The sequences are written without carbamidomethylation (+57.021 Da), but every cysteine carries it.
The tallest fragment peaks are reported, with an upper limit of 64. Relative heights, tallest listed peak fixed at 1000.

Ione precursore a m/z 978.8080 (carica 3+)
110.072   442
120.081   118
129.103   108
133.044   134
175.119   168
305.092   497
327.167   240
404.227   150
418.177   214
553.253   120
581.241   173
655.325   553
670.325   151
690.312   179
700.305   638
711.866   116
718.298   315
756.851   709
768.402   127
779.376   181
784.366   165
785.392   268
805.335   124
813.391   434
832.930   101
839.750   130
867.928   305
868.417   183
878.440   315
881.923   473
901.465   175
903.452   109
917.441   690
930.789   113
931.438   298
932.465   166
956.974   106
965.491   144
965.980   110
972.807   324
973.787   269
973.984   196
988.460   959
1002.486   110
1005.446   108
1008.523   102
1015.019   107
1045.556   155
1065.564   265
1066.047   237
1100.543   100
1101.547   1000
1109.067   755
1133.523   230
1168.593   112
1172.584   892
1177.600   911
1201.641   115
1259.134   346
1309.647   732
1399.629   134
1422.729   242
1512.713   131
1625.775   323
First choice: SGCLYHSTVQHELLHALGFNHEQTR
Reliability: confident, 99%
Runners-up: none found
Modified residues: only the fixed ones | Chemical formula: C127H192N40O39S | Calculated monoisotopic mass: 2933.3991 Da | Explained intensity: 82% | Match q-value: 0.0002 | Neutral mass: 2933.402 Da | Order not fixed by the main ion series: S1-G2, H21-E22, Q23-T24
Peak assignments: {"H immonium": 110.072, "F immonium": 120.081, "C(cam) immonium": 133.044, "y1": 175.119, "b3": 305.092, "y3": 404.227, "b4": 418.177, "b5": 581.241, "y11(2+)": 655.325, "y5": 670.325, "b12(2+)": 700.305, "y12(2+)": 711.866, "b6": 718.298, "b13(2+)": 756.851, "y13(2+)": 768.402, "y6": 784.366, "b7": 805.335, "b14(2+)": 813.391, "y14(2+)": 832.930, "b15(2+)": 881.923, "y15(2+)": 901.465, "b16(2+)": 917.441, "y23(3+)": 930.789, "y7": 931.438, "y16-NH3(2+)": 956.974, "y16(2+)": 965.491, "prec-H2O(3+)": 972.807, "b17(2+)": 973.984, "y8": 988.460, "b18(2+)": 1002.486, "b9": 1005.446, "y17(2+)": 1015.019, "y18(2+)": 1065.564, "y19-NH3(2+)": 1100.543, "y9": 1101.547, "y19(2+)": 1109.067, "b10": 1133.523, "y20-H2O(2+)": 1168.593, "y10": 1172.584, "y20(2+)": 1177.600, "y21(2+)": 1259.134, "y11": 1309.647, "b12": 1399.629, "y12": 1422.729, "b13": 1512.713, "b14": 1625.775}

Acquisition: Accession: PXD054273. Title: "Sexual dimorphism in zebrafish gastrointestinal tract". The sample originates from Danio rerio. Sample conditions: material: gastrointestinal tract. Enzymatic digestion was performed using trypsin. The mass spectrometer used was Q Exactive HF, with HCD as the fragmentation method.